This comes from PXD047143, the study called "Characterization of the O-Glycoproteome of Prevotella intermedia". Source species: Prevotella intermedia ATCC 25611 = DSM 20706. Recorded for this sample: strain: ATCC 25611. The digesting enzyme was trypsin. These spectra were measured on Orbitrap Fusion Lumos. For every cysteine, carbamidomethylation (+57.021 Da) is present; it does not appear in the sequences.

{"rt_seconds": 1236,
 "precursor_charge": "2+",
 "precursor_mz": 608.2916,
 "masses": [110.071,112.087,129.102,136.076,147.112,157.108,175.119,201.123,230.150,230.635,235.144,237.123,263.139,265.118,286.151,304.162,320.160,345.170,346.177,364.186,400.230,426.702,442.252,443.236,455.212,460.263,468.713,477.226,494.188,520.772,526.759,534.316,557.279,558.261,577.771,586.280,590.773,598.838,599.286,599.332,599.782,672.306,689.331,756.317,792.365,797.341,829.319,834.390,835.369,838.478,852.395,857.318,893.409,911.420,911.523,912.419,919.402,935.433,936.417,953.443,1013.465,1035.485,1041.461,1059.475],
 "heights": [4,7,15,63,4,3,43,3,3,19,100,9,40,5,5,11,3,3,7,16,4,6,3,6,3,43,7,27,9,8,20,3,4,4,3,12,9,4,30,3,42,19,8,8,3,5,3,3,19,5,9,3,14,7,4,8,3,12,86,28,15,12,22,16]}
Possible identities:
1. YVTYNDRER 0.99
Modified residues: none | Mass error: +0.5 ppm | Share of listed intensity explained: 83% | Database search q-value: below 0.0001 | Observed mass: 1214.569 Da | Order not fixed by the main ion series: N5-D6
Annotation:
* 175.119 = y1
* 304.162 = y2
* 460.263 = y3
* 689.331 = y5
* 345.170 = y5++
* 852.395 = y6
* 426.702 = y6++
* 953.443 = y7
* 477.226 = y7++
* 526.759 = y8++
* 263.139 = b2
* 364.186 = b3
* 756.317 = b6
* 912.419 = b7
* 1041.461 = b8
* 157.108 = y1-H2O
* 286.151 = y2-H2O
* 442.252 = y3-H2O
* 443.236 = y3-NH3
* 557.279 = y4-H2O
* 558.261 = y4-NH3
* 672.306 = y5-NH3
* 834.390 = y6-H2O
* 835.369 = y6-NH3
* 935.433 = y7-H2O
* 936.417 = y7-NH3
* 468.713 = y7-NH3++
* 1035.485 = y8-NH3
* 346.177 = b3-H2O
* 235.144 = a2
* 1013.465 = a8
* 599.286 = p-H2O++
* 599.782 = p-NH3++
* 201.123 = int VT
* 237.123 = int TY-CO
* 265.118 = int TY
* 494.188 = int TYND
* 112.087 = immonium R-NH3
* 136.076 = immonium Y